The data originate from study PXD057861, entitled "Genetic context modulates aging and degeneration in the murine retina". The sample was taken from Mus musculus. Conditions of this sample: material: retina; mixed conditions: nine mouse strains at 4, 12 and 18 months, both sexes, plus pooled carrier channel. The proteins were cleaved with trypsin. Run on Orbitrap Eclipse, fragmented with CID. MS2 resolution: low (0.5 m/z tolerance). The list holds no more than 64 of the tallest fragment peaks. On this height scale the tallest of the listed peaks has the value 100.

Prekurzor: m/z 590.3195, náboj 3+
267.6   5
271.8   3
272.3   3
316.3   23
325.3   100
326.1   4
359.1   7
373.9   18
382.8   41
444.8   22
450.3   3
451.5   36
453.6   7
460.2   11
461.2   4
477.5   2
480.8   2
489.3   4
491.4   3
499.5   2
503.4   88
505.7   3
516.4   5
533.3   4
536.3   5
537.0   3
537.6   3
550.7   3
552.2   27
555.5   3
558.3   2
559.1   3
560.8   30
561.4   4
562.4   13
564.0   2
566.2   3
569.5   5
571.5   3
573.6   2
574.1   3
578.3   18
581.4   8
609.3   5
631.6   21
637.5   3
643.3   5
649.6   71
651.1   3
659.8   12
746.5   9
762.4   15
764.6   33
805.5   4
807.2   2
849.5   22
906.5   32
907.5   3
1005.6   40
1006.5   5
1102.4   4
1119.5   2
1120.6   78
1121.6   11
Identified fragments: y(1) = 451.5 | y(3) = 649.6 | y(3)++ = 325.3 | y(4) = 764.6 | y(4)++ = 382.8 | b(3) = 762.4 | b(4) = 849.5 | b(5) = 906.5 | b(6) = 1005.6 | b(6)++ = 503.4 | b(7) = 1120.6 | b(7)++ = 560.8 | b(9)++ = 659.8 | y(3)-H2O = 631.6 | y(4)-H2O = 746.5 | b(2)-H2O = 581.4 | b(5)-H2O++ = 444.8 | b(7)-H2O++ or y(2) = 552.2 | b(5) isotope = 907.5 | b(6) isotope = 1006.5 | b(7) isotope = 1121.6
ID: (tmtpro)-MYYSGVDPTK(tmtpro) (prob. 99%)
Modifications: a TMTpro tag on the N-terminus and a TMTpro tag on K10
Calculated monoisotopic mass: 1767.9363 Da
Matched intensity: 76%
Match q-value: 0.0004
Precursor neutral mass: 1767.937 Da
Order not shown by the fragments: M1-Y3, P8-T9